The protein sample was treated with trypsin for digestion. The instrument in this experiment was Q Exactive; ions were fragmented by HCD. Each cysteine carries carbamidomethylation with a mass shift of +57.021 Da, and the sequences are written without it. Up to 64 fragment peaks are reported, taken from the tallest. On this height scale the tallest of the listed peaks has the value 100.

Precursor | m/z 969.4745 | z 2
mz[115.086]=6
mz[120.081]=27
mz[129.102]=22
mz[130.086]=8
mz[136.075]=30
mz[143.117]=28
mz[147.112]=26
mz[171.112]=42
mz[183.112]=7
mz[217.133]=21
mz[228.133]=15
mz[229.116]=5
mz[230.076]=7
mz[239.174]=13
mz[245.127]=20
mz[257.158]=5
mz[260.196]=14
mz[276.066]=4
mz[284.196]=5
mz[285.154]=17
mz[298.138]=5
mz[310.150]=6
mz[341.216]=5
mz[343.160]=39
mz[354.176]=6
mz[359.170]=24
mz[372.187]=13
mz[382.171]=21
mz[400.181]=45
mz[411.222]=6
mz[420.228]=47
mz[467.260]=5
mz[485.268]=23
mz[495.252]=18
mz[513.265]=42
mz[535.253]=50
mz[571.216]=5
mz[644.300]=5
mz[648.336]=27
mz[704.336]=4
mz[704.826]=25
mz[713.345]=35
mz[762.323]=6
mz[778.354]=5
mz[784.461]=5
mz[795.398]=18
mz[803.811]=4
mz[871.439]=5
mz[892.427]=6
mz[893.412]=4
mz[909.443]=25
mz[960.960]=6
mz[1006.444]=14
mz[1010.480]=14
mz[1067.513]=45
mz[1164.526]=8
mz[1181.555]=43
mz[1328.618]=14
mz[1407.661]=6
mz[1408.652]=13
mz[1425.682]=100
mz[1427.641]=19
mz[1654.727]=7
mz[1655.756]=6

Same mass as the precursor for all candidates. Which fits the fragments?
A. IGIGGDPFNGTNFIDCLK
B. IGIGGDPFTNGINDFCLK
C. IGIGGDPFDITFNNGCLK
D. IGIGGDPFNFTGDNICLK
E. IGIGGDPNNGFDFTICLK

A. Tally of matched b and y ions: 19 for A, 13 for B, 12 for C, 14 for D and 11 for E.

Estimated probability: 99%
Fragment assignments: Imm-F (120.081), y1-18 (129.102), y1-17 (130.086), a2 (143.117), y1 (147.112), b2 (171.112), int(PF-28) (217.133), int(GIG) (228.133), int(ID) (229.116), int(GGD) (230.076), int(PF) (245.127), y2 (260.196), int(DC) (276.066), b3 (284.196), int(GIGG) (285.154), b4 (341.216), int(IGGD) (343.160), int(PFN) (359.170), y3 (420.228), a6 (485.268), b6-18 (495.252), b6 (513.265), y4 (535.253), y5 (648.336), y12-18^2+ (704.336), y12-17^2+ (704.826), y12^2+ (713.345), y6 (795.398), b9 (871.439), y7-17 (892.427), y7 (909.443), parent-17^2+ (960.960), y8 (1010.480), y9 (1067.513), y10-17 (1164.526), y10 (1181.555), y11 (1328.618), y12-18 (1407.661), y12-17 (1408.652), y12 (1425.682), y15 (1654.727)